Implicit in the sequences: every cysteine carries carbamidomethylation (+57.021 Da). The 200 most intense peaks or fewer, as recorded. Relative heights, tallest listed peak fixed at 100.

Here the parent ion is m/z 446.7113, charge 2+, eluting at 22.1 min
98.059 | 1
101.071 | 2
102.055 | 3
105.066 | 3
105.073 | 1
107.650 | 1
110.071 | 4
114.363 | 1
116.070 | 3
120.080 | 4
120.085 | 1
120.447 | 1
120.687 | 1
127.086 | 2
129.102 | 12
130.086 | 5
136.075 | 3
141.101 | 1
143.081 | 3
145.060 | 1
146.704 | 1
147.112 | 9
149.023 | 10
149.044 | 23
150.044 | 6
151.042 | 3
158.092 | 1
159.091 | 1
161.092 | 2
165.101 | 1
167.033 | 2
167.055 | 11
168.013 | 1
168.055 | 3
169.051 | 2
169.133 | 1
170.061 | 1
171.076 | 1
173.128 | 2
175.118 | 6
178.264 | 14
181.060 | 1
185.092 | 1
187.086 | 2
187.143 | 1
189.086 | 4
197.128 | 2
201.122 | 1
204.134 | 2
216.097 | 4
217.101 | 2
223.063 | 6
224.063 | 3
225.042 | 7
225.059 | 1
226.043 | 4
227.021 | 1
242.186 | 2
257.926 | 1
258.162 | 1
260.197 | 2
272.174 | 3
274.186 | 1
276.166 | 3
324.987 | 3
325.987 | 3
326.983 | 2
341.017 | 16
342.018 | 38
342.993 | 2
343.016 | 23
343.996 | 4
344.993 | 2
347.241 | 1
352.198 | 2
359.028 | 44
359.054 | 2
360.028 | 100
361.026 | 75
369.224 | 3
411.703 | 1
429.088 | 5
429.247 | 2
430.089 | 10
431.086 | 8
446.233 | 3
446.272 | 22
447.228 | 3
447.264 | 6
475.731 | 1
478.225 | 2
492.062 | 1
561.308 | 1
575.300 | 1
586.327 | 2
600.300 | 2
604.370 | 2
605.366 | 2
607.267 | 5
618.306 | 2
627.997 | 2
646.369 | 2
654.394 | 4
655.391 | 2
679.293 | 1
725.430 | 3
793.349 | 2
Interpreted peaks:
imm(E) 102.055
y1-NH3 158.092
imm(W) 159.091
y1 175.118
a2 258.162
y2 276.166
y4 478.225
y5 607.267
y6 793.349
Candidates, best first:
- VWESDTR 90%
Mods: none | Molecular formula: C38H57N11O14 | Protein match: Arf-GAP with GTPase, ANK repeat and PH domain-containing protein 2 (AGAP2, A0A096NYF0) | Position in protein: 1010-1016

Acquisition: Proteins were digested with trypsin. For these measurements the instrument was Orbitrap Fusion Lumos and fragmentation was done by HCD.